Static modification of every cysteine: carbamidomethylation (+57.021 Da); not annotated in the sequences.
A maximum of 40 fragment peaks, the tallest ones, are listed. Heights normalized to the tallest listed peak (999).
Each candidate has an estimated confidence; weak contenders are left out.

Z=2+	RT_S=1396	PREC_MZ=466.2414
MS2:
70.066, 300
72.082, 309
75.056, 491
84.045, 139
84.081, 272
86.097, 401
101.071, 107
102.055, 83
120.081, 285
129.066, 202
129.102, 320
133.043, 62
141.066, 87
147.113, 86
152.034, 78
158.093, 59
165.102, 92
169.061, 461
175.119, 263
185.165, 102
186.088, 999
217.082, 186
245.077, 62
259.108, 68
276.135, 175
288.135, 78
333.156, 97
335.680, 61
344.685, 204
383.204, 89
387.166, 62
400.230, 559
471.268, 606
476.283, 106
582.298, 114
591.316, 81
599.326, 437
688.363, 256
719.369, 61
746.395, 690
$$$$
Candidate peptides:
#1 GQFQAPQR (confidence 0.99)
Elemental formula: C40H62N14O12
Share of listed intensity explained: 59%
Bonds covered: 5 of 7
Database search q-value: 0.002
Precursor neutral mass: 930.468 Da
Peptide ends: one end was not made by the enzyme
Peak assignments: y1 = 175.119, y3 = 400.230, y4 = 471.268, y5 = 599.326, y6 = 746.395, b2 = 186.088, b3 = 333.156, y3-NH3 = 383.204, y5-NH3 = 582.298, b2-NH3 = 169.061, a2 = 158.093, int(QF) = 276.135, imm P = 70.066, imm Q-NH3 = 84.045, imm Q = 101.071, imm F = 120.081

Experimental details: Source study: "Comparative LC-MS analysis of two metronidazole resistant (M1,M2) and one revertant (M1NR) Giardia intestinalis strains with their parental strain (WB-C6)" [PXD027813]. Sampled organism(s): Giardia lamblia ATCC 50803. Experimental condition: material: trophozoite cells; medium: TYI-S-33; strain: WB-C6; genotype: parental, metronidazole sensitive. Protease for the digest: trypsin. Run on Q Exactive Plus, fragmented with HCD.